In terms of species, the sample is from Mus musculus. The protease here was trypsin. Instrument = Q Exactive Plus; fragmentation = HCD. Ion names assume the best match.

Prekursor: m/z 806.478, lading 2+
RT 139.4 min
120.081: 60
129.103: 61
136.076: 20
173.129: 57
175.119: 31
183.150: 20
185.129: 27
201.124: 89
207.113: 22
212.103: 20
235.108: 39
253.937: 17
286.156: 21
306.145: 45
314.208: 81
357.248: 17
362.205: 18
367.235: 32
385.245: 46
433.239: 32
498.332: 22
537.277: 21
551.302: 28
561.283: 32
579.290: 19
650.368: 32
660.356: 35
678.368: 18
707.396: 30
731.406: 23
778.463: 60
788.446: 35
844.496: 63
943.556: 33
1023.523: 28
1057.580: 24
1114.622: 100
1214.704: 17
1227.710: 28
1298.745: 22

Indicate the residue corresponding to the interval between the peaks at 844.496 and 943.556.
The residue matching the gap of 99.060 is valine (V), residue mass 99.068.

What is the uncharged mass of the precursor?
1610.941 Da, obtained as 2 × (m/z − 1.00728).

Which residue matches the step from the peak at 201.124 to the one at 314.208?
They sit 113.084 apart, and that matches leucine or isoleucine (L/I) (residue mass 113.084).

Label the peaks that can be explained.
mz,ion
362.205,y3 +NTK
433.239,y4 +A
731.406,y7 +NAL
844.496,y8 +I
943.556,y9 +V
1114.622,y11 +GN
1227.710,y12 +L
1298.745,y13 +A
201.124,b2 +SL
314.208,b3 +L
385.245,b4 +A
498.332,b5 +L
129.103,y1-H2O
367.235,b4-H2O
173.129,a2
357.248,a4
185.129,internal LA

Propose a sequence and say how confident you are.
#1 SLLALGNVINALANTK: 99%

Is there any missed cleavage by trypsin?
No missed sites.

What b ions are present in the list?
b2, b3, b4 and b5.

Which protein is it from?
Kinesin-like protein KIF18A (Kif18a, Q91WD7), residues 284 to 299.

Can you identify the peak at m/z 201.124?
It is b2 at m/z 201.124: the first 2 residues (SL), charge 1+.